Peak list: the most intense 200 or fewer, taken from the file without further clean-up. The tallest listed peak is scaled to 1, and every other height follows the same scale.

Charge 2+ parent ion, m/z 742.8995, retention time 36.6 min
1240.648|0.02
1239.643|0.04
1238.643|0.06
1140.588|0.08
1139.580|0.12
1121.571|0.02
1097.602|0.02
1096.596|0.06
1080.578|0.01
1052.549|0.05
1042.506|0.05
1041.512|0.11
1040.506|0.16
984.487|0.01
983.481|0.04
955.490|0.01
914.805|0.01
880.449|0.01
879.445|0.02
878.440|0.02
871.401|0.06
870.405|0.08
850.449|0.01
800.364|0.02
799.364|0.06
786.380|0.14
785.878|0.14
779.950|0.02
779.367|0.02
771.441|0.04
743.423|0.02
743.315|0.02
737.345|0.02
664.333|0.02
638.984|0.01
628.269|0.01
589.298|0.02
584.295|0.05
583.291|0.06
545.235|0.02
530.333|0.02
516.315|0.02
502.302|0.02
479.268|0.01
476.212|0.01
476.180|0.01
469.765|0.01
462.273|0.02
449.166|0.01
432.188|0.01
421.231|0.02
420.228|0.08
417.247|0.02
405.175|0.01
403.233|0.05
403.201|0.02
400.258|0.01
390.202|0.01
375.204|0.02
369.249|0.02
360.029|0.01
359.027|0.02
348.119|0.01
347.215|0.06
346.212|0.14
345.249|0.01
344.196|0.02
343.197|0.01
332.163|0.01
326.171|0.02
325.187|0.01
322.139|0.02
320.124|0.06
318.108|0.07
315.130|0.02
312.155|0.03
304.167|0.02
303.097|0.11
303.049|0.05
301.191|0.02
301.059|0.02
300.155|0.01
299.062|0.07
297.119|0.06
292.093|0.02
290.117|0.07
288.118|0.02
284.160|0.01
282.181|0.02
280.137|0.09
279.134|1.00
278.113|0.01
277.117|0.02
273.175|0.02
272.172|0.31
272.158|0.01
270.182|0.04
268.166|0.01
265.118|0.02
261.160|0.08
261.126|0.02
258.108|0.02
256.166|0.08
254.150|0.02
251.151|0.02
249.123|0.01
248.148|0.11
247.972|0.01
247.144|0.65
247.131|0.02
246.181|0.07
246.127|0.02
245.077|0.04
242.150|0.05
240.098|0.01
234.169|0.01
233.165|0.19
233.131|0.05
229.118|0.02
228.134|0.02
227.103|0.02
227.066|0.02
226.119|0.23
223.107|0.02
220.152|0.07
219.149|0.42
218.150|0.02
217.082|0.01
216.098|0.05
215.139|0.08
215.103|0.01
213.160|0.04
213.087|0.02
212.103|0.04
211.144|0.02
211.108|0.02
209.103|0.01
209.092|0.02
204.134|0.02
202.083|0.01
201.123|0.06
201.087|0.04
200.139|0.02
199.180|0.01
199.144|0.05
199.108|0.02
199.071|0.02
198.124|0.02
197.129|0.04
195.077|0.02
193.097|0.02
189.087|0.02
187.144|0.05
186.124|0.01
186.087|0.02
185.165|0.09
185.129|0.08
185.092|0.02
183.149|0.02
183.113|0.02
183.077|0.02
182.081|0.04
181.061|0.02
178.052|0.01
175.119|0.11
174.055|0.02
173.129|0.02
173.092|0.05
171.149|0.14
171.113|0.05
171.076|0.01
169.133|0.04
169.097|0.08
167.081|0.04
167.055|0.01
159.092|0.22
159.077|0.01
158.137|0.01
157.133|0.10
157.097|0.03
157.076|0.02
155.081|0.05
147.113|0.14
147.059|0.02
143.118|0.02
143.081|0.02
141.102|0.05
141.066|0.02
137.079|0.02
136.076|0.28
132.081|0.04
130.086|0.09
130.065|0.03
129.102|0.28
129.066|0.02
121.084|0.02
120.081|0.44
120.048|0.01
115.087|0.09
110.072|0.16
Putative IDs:
1) VFVVGLATDYC[Propionamide]VK | 90%
Mods: propionamide on C11; Chemical formula: C69H109N15O19S; Theoretical neutral mass: 1483.7745 Da; Explained intensity: 38%; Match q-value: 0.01; Protein match: nicotinamidase (pncA, B5Y7K7); Residues: 129-141; Protein's organism: Coprothermobacter proteolyticus; Precursor neutral mass: 1483.784 Da; Order not shown by the fragments: V1-F2, T8-D9
Ions assigned: F immonium (120.081), F immonium iso1 (121.084), y1-H2O (129.102), y1-NH3 (130.086), Y immonium (136.076), Y immonium iso1 (137.079), y1 (147.113), a2 (219.149), a2 iso1 (220.152), int(GLA) (242.150), y2 (246.181), b2 (247.144), b2 iso1 (248.148), int(VVG) (256.166), int(VGL) (270.182), int(ATD) (288.118), int(GLAT) (343.197), b3 (346.212), b3 iso1 (347.215), int(VVGL) (369.249), y3-NH3 (403.201), int(FVVG) (403.233), y3 (420.228), y3 iso1 (421.231), b5 (502.302), y4 (583.291), y4 iso1 (584.295), y6 (799.364), y6 iso1 (800.364), y7 (870.405), y7 iso1 (871.401), y8 (983.481), y8 iso1 (984.487), y9 (1040.506), y9 iso1 (1041.512), y9 iso2 (1042.506), y10-H2O (1121.571), y10 (1139.580), y10 iso1 (1140.588), y11 (1238.643), y11 iso1 (1239.643), y11 iso2 (1240.648)

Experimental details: Sample conditions: organism: SEM1b microbial consortium (Ruminiclostridium thermocellum, Coprothermobacter proteolyticus, Methanothermobacter thermautotrophicus and others); material: cells from culture; medium: spruce cellulose medium; time: 13 h. The sample was digested using trypsin. MS/MS on Q Exactive, fragmentation by HCD.